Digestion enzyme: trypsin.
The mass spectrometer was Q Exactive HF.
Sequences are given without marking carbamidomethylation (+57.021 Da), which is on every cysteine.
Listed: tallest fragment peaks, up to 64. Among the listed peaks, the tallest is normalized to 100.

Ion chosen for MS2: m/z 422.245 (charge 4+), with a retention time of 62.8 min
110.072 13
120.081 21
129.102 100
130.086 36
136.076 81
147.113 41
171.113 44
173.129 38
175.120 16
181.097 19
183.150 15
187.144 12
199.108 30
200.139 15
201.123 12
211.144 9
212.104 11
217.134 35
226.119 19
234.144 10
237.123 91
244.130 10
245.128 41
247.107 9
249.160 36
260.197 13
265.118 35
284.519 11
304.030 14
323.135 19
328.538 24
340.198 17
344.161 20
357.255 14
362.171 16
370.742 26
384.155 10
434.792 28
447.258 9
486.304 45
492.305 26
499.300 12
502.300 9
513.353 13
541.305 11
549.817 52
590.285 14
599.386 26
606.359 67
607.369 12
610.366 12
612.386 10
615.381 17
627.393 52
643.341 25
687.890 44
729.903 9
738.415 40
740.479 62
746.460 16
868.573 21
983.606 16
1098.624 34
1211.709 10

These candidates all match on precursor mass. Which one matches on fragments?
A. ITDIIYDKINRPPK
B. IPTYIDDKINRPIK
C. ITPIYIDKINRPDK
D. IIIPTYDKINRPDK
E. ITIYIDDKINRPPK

B

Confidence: 0.99
Annotated peaks:
y1-H2O: 129.10
y1-NH3: 130.09
immonium Y: 136.08
y1: 147.11
internal-PT-CO: 171.11
internal-PT-H2O: 181.10
a2: 183.15
internal-PT: 199.11
b2: 211.14
internal-TY-CO: 237.12
internal-DK: 244.13
internal-TY-H2O: 247.11
y2: 260.20
internal-TY: 265.12
y8(3+): 328.54
internal-PTY-H2O: 344.16
y3: 357.26
internal-PTY: 362.17
y6(2+): 370.74
y7(2+): 434.79
y8(2+): 492.31
y4: 513.35
y9-NH3(2+): 541.31
y9(2+): 549.82
internal-PTYID: 590.29
y10(2+): 606.36
y5-NH3: 610.37
y5: 627.39
y11(2+): 687.89
y12-NH3(2+): 729.90
y12(2+): 738.42
y6: 740.48
y7: 868.57
y8: 983.61
y9: 1098.62
y10: 1211.71